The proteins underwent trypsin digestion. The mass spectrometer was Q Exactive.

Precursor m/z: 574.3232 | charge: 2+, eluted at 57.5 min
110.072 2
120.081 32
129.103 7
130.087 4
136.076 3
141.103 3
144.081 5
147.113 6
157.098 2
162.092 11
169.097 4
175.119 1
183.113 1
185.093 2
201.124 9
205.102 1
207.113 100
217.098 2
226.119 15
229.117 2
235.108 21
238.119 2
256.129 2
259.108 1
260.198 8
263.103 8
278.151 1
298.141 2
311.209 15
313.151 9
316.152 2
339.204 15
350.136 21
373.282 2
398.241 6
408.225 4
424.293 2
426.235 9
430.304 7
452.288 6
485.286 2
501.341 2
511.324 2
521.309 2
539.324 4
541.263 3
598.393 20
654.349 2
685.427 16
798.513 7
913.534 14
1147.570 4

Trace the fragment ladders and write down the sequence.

The precursor is at m/z 574.3232, its charge is 2+, and its neutral mass is 1146.632 Da.

We read the y series from the C-terminus, starting from water plus a proton (19.018):
y1 147.113: +128.095 = K
y2 260.198: +113.085 = L/I
y3 373.282: +113.084 = L/I
y4 430.304: +57.022 = G
y5 501.341: +71.037 = A
y6 598.393: +97.052 = P
y7 685.427: +87.034 = S
y8 798.513: +113.086 = L/I
y9 913.534: +115.021 = D
Last y -> MH+ (whole peptide): 234.11 = perhaps A + Y, or F + S, or H + P (order unknown)

b ladder, read from the N-terminal end, beginning with a proton (1.007):
b2 235.108: +234.101 = perhaps A + Y, or F + S, or H + P (order unknown)
b3 350.136: +115.028 = D

The steps fix <gap 234.101>DLSPAGLLK, where a mass stands for residues that they leave open. I and L are not distinguished.

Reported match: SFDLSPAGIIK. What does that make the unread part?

SF accounts for the 234.101 gap (calc. 234.100).
Whole peptide: calculated 1146.628 Da, measured 1146.632.

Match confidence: 0.99
Explained peaks: {"y1": 147.113, "y2": 260.198, "y3": 373.282, "y4": 430.304, "y5": 501.341, "y6": 598.393, "y7": 685.427, "y8": 798.513, "y9": 913.534, "b2": 235.108, "b3": 350.136, "y1-H2O": 129.103, "y1-NH3": 130.087, "b2-H2O": 217.098, "a2": 207.113, "internal PA-CO": 141.103, "internal SP-CO": 157.098, "internal PA": 169.097, "internal LS-H2O": 183.113, "internal SP": 185.093, "internal LS": 201.124, "internal PAG": 226.119, "internal DL": 229.117, "internal SPA-H2O": 238.119, "internal SPA": 256.129, "internal FD": 263.103, "internal DLS-H2O": 298.141, "internal SPAG": 313.151, "internal DLS": 316.152, "internal PAGI": 339.204, "internal PAGII": 452.288, "imm F": 120.081}